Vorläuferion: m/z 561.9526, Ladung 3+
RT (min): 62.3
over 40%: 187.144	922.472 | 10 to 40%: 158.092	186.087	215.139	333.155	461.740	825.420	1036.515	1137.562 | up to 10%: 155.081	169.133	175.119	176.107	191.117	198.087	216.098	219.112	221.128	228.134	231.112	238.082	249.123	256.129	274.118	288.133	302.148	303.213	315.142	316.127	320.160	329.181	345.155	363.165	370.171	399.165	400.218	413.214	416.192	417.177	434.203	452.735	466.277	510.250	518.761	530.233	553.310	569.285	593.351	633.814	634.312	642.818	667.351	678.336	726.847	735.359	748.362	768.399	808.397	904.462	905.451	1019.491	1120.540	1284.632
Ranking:
- TLNAFTNPGTNSYKR (confidence 99%)
PTMs: none
Formula: C73H114N22O24
Calculated mass: 1682.8376 Da
Explained intensity: 94%
Bond coverage: 13 of 14
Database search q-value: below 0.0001
Source protein: Glutamine synthetase (glnA, Q5LR37)
Residues: 307-321
Neutral mass: 1682.836 Da
Residues the ladder does not order: T1-L2
Assigned peaks:
155.081	int PG
158.092	y1-NH3
175.119	y1
186.087	int NA
187.144	a2
191.117	int AF-CO
198.087	int TN-H2O
215.139	b2
216.098	int TN
219.112	int AF
221.128	int FT-CO
228.134	int LN
231.112	int FT-H2O
249.123	int FT
256.129	int PGT
302.148	int AFT-H2O
303.213	y2
320.160	int AFT
329.181	b3
333.155	int NAF
345.155	int FTN-H2O
363.165	int FTN
370.171	int TNPG
400.218	b4
413.214	y7++
434.203	int NAFT
452.735	y8-H2O++
461.740	y8++
466.277	y3
510.250	y9-NH3++
518.761	y9++
553.310	y4
569.285	y10++
633.814	y11-H2O++
634.312	y11-NH3++
642.818	y11++
667.351	y5
678.336	y12++
726.847	y13-NH3++
735.359	y13++
768.399	y6
808.397	y7-NH3
825.420	y7
904.462	y8-H2O
905.451	y8-NH3
922.472	y8
1019.491	y9-NH3
1036.515	y9
1120.540	y10-NH3
1137.562	y10
1284.632	y11

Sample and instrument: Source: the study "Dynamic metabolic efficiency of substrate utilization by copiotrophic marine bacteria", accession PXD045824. Species listed for the study: Alteromonas macleodii and Ruegeria pomeroyi DSS-3. Two copiotrophic marine bacteria, Ruegeria pomeroyi DSS-3 and Alteromonas macleodii MIT1002, were grown in batch culture on glucose, acetate, or both at equal carbon equivalents. Growth, uptake, respiration and gene and protein expression were followed through the growth cycle to understand determinants of bacterial growth and carbon use efficiency. Proteomes of biological triplicates were measured by label-free LC-MS/MS. Conditions of this sample: strain: DSS-3; material: cells; medium: acetate. Proteolysis was carried out with trypsin. Note that the instrument was Orbitrap Fusion.